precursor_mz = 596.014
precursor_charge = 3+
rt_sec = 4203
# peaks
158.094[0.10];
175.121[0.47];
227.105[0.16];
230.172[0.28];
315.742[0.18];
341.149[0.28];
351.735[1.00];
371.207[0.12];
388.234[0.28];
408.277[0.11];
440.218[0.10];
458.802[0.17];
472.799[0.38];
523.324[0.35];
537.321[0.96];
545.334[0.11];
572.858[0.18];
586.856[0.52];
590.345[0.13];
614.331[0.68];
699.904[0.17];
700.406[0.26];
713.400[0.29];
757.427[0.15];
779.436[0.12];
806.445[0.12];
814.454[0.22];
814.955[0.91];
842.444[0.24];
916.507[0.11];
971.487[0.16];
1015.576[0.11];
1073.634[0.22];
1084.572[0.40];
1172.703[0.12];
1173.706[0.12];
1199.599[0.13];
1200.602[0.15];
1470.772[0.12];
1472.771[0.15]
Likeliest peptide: (tmt)-K(tmt)DLEEVPENVR [confident]
PTMs: a TMT 6/10/11-plex tag on the N-terminus and a TMT 6/10/11-plex tag on K1
Calculated monoisotopic mass: 1785.0038 Da
Backbone bonds with an ion: 8 of 10
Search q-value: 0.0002
Protein match: Lon protease (lon, B8FVH1)
Residues the ladder does not order: P7-E8, N9-V10
Peak identities:
158.094 → y1-NH3
175.121 → y1
227.105 → int. PE
230.172 → cleaved tag
341.149 → int. PEN
351.735 → b2^2
371.207 → y3-NH3
388.234 → y3
408.277 → b3^2
440.218 → int. VPEN
472.799 → b4^2
537.321 → b5^2
586.856 → b6^2
614.331 → y5
699.904 → b8^2
700.406 → b8^2 isotope
713.400 → y6
842.444 → y7
971.487 → y8
1073.634 → b5
1084.572 → y9
1172.703 → b6
1173.706 → b6 isotope
1199.599 → y10
1200.602 → y10 isotope

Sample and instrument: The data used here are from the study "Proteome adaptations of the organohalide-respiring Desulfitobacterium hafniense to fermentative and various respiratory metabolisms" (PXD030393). The sample was sourced from Desulfitobacterium hafniense DCB-2. Experimental condition: strain: DCB-2; material: cells; extract: OFF-Gel peptide fraction; fraction: 02. Proteins were digested with trypsin. Instrument used: Orbitrap Fusion Lumos. Fragmentation used: HCD.